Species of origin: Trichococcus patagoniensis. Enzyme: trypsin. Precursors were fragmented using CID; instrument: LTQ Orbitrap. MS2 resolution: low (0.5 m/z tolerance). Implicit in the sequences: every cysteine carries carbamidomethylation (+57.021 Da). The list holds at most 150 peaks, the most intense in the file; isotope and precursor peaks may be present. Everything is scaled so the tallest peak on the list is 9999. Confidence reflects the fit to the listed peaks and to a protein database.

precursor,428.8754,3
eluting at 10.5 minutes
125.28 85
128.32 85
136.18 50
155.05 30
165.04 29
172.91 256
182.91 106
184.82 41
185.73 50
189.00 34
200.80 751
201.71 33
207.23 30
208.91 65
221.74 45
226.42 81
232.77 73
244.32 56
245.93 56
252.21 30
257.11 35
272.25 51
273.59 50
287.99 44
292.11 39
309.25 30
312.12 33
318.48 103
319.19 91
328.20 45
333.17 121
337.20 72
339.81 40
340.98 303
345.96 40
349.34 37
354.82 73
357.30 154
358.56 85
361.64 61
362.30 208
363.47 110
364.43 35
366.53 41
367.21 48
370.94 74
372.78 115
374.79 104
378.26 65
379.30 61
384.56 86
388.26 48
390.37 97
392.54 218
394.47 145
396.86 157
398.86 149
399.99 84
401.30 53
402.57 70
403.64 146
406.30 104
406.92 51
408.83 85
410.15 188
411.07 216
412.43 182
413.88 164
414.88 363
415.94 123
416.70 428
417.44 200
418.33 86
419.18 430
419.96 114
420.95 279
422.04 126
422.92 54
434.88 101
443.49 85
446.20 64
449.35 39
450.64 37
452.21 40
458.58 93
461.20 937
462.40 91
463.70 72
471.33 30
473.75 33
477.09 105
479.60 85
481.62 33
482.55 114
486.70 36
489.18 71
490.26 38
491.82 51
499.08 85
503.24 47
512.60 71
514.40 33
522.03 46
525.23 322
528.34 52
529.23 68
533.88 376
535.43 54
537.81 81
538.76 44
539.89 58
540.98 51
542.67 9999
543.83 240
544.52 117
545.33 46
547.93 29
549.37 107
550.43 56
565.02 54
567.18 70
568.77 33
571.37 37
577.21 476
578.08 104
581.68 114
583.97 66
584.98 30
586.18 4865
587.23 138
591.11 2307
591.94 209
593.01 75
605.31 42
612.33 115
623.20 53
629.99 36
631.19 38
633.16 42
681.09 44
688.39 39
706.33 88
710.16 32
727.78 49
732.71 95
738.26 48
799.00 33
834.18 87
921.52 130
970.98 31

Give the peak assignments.
y5 = 577.21; y8(2+) +SKE = 461.20; y9(2+) +Y = 542.67; y9(3+) = 362.30; y10(2+) +S = 586.18; y9-H2O(2+) = 533.88; y5 isotope = 578.08

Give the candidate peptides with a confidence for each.
1. LSYSKEDESAR	secure, 99%

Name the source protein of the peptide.
Allantoate deiminase (C8U37_10388, A0A2T5IPF5), residues 30 to 40.

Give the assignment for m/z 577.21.
Assignment for m/z 577.21: y5, i.e. the last 5 residues (DESAR), charge 1+.